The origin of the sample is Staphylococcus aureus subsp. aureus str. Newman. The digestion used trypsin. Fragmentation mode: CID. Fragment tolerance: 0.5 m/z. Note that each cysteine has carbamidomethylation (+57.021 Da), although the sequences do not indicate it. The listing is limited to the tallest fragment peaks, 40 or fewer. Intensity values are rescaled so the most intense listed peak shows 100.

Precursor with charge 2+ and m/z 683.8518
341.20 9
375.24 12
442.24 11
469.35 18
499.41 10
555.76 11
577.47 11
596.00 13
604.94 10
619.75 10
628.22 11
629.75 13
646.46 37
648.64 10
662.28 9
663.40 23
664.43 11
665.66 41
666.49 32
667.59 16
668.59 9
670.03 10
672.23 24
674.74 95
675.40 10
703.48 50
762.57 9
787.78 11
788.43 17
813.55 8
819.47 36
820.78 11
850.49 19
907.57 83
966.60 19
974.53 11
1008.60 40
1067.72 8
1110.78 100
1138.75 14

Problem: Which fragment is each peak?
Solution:
ion	m/z
y3	375.24
y6	646.46
y7	703.48
y8	850.49
y9	907.57
y10	1008.60
y12^2	604.94
b7	664.43
b4-H2O	341.20
b5-H2O	442.24
b6-H2O	499.41
b11-H2O	974.53
p-H2O^2	674.74

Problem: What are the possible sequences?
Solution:
- TGSLTGFGGTINNK [0.99]